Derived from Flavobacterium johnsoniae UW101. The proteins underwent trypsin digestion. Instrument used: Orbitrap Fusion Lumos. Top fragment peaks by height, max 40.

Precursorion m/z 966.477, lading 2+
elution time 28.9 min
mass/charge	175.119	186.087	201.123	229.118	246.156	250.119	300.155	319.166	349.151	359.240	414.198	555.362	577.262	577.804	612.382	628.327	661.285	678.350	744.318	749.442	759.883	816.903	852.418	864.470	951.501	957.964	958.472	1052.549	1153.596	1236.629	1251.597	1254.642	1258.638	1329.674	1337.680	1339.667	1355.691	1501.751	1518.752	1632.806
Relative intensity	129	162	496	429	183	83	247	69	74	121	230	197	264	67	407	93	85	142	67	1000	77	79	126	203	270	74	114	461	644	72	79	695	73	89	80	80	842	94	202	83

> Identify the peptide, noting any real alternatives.
DIANYTTTTSDHGPVIAR, probability 0.99

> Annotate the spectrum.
[(175.119, "y1"), (246.156, "y2"), (359.240, "y3"), (555.362, "y5"), (612.382, "y6"), (749.442, "y7"), (864.470, "y8"), (951.501, "y9"), (1052.549, "y10"), (1153.596, "y11"), (1254.642, "y12"), (1355.691, "y13"), (678.350, "y13²⁺"), (1518.752, "y14"), (759.883, "y14²⁺"), (1632.806, "y15"), (816.903, "y15²⁺"), (852.418, "y16²⁺"), (229.118, "b2"), (300.155, "b3"), (414.198, "b4"), (577.262, "b5"), (1236.629, "y12-H2O"), (1337.680, "y13-H2O"), (661.285, "b6-NH3"), (201.123, "a2"), (957.964, "parent-NH3²⁺"), (186.087, "int AN"), (349.151, "int ANY"), (958.472, "parent-NH3²⁺ iso1")]

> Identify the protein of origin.
Endonuclease/exonuclease/phosphatase (Fjoh_0074, A5FNW0), residues 1014 to 1031.